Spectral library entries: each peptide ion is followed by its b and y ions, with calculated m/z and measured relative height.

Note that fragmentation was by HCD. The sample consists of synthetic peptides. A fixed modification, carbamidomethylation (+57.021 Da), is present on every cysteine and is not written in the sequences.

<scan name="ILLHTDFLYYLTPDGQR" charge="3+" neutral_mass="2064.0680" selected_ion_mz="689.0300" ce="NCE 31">
<mass>175.119 227.175 286.643 337.167 360.199 475.226 477.318 558.808 572.279 673.326 693.393 747.406 786.410 840.461 949.474 953.545 1112.537 1116.609 1279.672 1392.756</mass>
<h>5 4 27 10 28 8 2 6 100 60 5 8 32 20 17 37 5 46 17 2</h>
<label>"y1" "b2" "y5^2" "y6^2" "y3" "y4" "b4" "b9^2" "y5" "y6" "b6" "b12^2" "y7" "b7" "y8" "b8" "y9" "b9" "b10" "b11"</label>
</scan>

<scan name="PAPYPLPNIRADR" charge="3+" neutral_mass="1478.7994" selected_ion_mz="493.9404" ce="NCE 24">
<mass>169.097 175.119 266.150 421.236 429.213 477.778 526.304 595.838 607.836 639.350 656.362 691.881 841.464 1051.601</mass>
<h>19 3 1 2 2 1 91 1 11 1 100 10 1 1</h>
<label>"b2" "y1" "b3" "y7^2" "b4" "y8^2" "y9^2" "b11^2" "y10^2" "b6" "y11^2" "y12^2" "y7" "y9"</label>
</scan>

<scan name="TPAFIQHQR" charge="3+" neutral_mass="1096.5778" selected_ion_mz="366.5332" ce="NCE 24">
<mass>175.119 199.108 220.622 303.178 341.193 414.727 417.213 440.236 450.246 462.240 498.772 568.295 681.379 828.448 899.485</mass>
<h>15 13 10 18 18 45 5 29 100 3 78 19 12 4 3</h>
<label>"y1" "b2" "y3^2" "y2" "y5^2" "y6^2" "b4" "y3" "y7^2" "b8^2" "y8^2" "y4" "y5" "y6" "y7"</label>
</scan>

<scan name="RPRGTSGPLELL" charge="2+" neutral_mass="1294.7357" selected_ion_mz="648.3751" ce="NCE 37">
<mass>132.102 245.186 254.161 328.185 356.696 405.222 410.262 461.764 526.286 582.828 584.365 712.385 922.522 1042.589 1051.564 1139.642</mass>
<h>11 11 4 2 4 12 3 17 100 21 3 3 3 4 12 7</h>
<label>"y1" "y2" "b2" "b6^2" "b7^2" "b8^2" "b3" "b9^2" "b10^2" "b11^2" "y5" "b7" "b9" "y10" "b10" "y11"</label>
</scan>

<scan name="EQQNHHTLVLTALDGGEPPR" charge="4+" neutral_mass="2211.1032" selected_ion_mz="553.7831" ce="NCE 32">
<mass>175.119 185.116 272.172 369.224 438.191 494.733 498.267 544.268 555.289 600.810 612.310 651.333 652.341 686.852 727.337 743.394 829.418 840.421 988.460 1087.528 1200.612</mass>
<h>19 13 9 100 7 20 9 57 17 24 42 19 5 18 48 2 2 2 3 7 2</h>
<label>"y1" "y3^2" "y2" "y3" "b7^2" "b8^2" "y4" "b9^2" "y5" "b10^2" "y6" "b11^2" "y18^3" "b12^2" "y7" "b13^2" "b15^2" "y8" "b8" "b9" "b10"</label>
</scan>

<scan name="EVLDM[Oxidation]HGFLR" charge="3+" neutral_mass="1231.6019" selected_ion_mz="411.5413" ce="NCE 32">
<mass>175.119 229.118 288.203 315.180 388.697 435.271 446.211 492.293 502.753 629.352 891.414</mass>
<h>76 17 12 56 24 13 42 100 23 52 4</h>
<label>"y1" "b2" "y2" "y5^2" "y6^2" "y3" "y7^2" "y4" "y8^2" "y5" "y7"</label>
</scan>

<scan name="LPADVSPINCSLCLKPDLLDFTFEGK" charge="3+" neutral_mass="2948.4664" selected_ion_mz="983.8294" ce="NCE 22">
<mass>147.113 204.134 211.144 282.181 333.177 397.208 480.245 496.277 581.293 583.309 641.322 680.361 705.369 728.361 761.911 793.445 834.926 841.927 843.388 898.469 907.488 940.966 941.985 956.472 997.508 1022.000 1067.519 1069.556 1079.021 1111.563 1135.563 1154.551 1184.090 1184.583 1185.098 1227.606 1235.621 1267.635 1277.140 1281.636 1309.156 1334.653 1370.172 1373.677 1402.188 1409.731 1427.666 1522.815 1540.750</mass>
<h>2 13 17 11 4 24 3 40 3 29 4 1 6 13 3 6 2 4 5 2 3 5 3 2 2 5 2 7 8 10 3 4 86 86 35 100 1 6 27 44 2 20 32 6 2 6 5 2 9</h>
<label>"y1" "y2" "b2" "b3" "y3" "b4" "y4" "b5" "y5" "b6" "y11^2" "b7" "y12^2" "y6" "y13^2" "b8" "b15^2" "y14^2" "y7" "y15^2" "b9" "b17^2" "y16^2" "y8" "b18^2" "y17^2" "b10" "y9" "y18^2" "b20^2" "y19^2" "b11" "y20^2" "y10" "b21^2" "y21^2" "b22^2" "b12" "y22^2" "y11" "b23^2" "y23^2" "y24^2" "b24^2" "b25^2" "y12" "b13" "y13" "b14"</label>
</scan>

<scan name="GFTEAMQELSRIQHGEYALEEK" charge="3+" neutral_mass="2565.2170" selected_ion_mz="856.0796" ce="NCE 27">
<mass>147.113 276.155 306.145 405.198 435.187 506.225 538.256 625.795 637.265 736.878 752.383 780.394 814.896 836.936 881.425 901.458 907.928 938.447 965.487 1024.978 1031.007 1066.526 1075.505 1081.520 1131.047 1146.042 1210.563</mass>
<h>20 36 42 8 36 28 23 11 11 17 13 41 14 25 9 53 17 42 93 13 98 100 32 10 68 33 18</h>
<label>"y1" "y2" "b3" "y3" "b4" "b5" "y9^2" "b11^2" "b6" "y12^2" "y6" "y13^2" "b14^2" "y14^2" "y7" "y15^2" "b16^2" "y8" "y16^2" "b18^2" "y17^2" "y18^2" "y9" "b19^2" "y19^2" "b20^2" "b21^2"</label>
</scan>

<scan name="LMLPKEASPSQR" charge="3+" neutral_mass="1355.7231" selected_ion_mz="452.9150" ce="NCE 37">
<mass>175.119 244.135 245.132 303.178 390.210 451.738 487.262 500.265 556.807 574.294 645.331 712.406 774.374 783.443 902.469 999.522</mass>
<h>26 15 30 6 27 22 71 30 3 33 62 1 100 1 32 21</h>
<label>"y1" "y4^2" "b2" "y2" "y3" "y8^2" "y4" "y9^2" "y10^2" "y5" "y6" "b6" "y7" "b7" "y8" "y9"</label>
</scan>

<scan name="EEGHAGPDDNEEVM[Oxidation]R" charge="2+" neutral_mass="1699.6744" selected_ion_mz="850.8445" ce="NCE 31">
<mass>175.119 421.223 453.173 524.210 581.231 693.291 721.802 786.323 793.351 908.378 1120.458 1177.479 1248.516 1280.466 1379.535</mass>
<h>12 14 64 74 28 22 39 12 34 24 43 100 70 11 8</h>
<label>"y1" "y3" "b4" "b5" "b6" "y12^2" "y13^2" "y14^2" "y6" "y7" "y9" "y10" "y11" "b12" "b13"</label>
</scan>

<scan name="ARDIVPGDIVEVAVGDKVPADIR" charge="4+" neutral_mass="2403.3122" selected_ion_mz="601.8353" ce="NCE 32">
<mass>175.119 286.164 288.203 343.172 355.203 399.745 403.230 412.717 456.257 457.259 469.259 474.267 485.769 518.793 535.304 555.325 570.822 571.320 583.314 612.007 617.339 620.356 632.848 668.367 670.388 684.878 709.399 734.412 790.954 798.483 824.426 848.467 876.978 913.510 917.507 925.505 937.510 970.532 1036.579 1069.600 1140.637 1165.621 1239.706 1335.727</mass>
<h>7 11 99 9 11 2 2 6 34 8 11 5 8 6 14 100 21 84 8 1 26 28 4 3 13 53 6 47 4 11 84 6 13 4 3 15 35 23 6 5 7 6 2 1</h>
<label>"y1" "y5^2" "y2" "b3" "b7^2" "y7^2" "y3" "b8^2" "b4" "y8^2" "b9^2" "y4" "y9^2" "b10^2" "y10^2" "b5" "y11^2" "y5" "b11^2" "b18^3" "y18^3" "y12^2" "b12^2" "b13^2" "y6" "y13^2" "b7" "y14^2" "y15^2" "y7" "b8" "y16^2" "y17^2" "y8" "b18^2" "y18^2" "b9" "y9" "b10" "y10" "y11" "b11" "y12" "b13"</label>
</scan>

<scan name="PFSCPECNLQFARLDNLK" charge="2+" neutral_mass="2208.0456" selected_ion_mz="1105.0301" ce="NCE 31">
<mass>147.113 245.128 260.197 332.160 374.240 489.267 492.191 602.351 718.286 758.452 829.489 859.438 918.414 939.453 975.435 976.557 982.969 1031.977 1056.504 1104.616 1217.700 1331.743 1491.774 1717.869</mass>
<h>4 49 5 43 52 15 39 16 17 24 19 62 15 42 21 32 74 16 29 100 16 15 8 30</h>
<label>"y1" "b2" "y2" "b3" "y3" "y4" "b4" "y5" "b6" "y6" "y7" "y14^2" "b15^2" "y15^2" "b16^2" "y8" "y16^2" "b17^2" "y17^2" "y9" "y10" "y11" "y12" "y14"</label>
</scan>